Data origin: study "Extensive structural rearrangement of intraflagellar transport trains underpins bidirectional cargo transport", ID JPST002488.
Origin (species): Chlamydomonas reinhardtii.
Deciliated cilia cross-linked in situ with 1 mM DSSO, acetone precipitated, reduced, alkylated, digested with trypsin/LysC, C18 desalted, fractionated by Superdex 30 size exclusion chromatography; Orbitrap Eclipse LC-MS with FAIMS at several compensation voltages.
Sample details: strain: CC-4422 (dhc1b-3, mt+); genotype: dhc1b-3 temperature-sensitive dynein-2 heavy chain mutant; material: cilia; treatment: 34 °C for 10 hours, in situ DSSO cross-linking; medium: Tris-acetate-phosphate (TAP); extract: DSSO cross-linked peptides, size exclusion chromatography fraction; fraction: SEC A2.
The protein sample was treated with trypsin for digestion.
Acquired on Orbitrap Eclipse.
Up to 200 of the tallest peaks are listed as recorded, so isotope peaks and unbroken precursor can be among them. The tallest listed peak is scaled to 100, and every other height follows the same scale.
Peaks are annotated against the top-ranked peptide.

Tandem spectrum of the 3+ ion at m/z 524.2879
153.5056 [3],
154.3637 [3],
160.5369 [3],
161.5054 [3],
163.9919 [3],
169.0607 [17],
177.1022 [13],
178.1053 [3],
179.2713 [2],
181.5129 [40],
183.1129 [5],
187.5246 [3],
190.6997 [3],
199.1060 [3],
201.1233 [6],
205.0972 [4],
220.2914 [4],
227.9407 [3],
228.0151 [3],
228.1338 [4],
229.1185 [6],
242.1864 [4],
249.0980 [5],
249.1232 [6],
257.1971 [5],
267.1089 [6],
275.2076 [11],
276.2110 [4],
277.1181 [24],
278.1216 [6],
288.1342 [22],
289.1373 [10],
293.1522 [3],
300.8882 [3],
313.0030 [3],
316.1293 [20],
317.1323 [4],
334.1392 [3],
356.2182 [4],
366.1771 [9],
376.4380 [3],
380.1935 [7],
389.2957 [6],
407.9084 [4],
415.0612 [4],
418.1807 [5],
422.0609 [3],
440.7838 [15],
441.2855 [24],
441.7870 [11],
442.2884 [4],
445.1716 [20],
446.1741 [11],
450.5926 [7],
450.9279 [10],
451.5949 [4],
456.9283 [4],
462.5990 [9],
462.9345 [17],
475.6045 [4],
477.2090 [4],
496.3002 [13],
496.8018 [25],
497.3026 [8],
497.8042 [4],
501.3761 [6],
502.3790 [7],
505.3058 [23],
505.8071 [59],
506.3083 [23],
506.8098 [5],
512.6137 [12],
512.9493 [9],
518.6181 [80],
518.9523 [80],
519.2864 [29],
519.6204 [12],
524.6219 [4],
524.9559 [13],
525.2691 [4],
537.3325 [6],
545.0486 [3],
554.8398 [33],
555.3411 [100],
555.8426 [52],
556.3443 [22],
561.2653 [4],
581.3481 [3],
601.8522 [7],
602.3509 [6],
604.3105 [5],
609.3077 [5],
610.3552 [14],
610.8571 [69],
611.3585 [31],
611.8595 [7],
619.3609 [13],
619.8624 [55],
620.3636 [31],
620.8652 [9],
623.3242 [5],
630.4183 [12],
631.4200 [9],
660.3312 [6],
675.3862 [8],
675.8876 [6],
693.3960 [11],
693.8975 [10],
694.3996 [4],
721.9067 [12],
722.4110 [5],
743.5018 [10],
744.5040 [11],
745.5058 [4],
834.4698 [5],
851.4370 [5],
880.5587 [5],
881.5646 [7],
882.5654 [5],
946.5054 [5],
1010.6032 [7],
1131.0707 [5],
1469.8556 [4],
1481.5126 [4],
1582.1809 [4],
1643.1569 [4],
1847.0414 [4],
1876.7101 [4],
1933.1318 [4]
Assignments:
m/z 275.2076: y2
m/z 501.3761: y4
m/z 630.4183: y5
m/z 743.5018: y6
m/z 880.5587: y7
m/z 440.7838: y7++
m/z 505.3058: y8++
m/z 554.8398: y9++
m/z 619.3609: y10++
m/z 334.1392: b3
m/z 257.1971: y2-H2O
m/z 496.3002: y8-H2O++
m/z 610.3552: y10-H2O++
m/z 169.0607: b2-H2O
m/z 316.1293: b3-H2O
m/z 445.1716: b4-H2O
m/z 356.2182: internal IEL
m/z 366.1771: internal VEH
m/z 380.1935: internal EHI
m/z 276.2110: y2 iso1
m/z 317.1323: b3-H2O iso1
m/z 446.1741: b4-H2O iso1
m/z 631.4200: y5 iso1
Best hit: EGFEVEHIELIKK [very high]
Explained intensity: 17%
Backbone bonds with an ion: 8 of 12
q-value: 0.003
Taxon: Chlamydomonas reinhardtii
Residues whose order the peaks leave open: E1-F3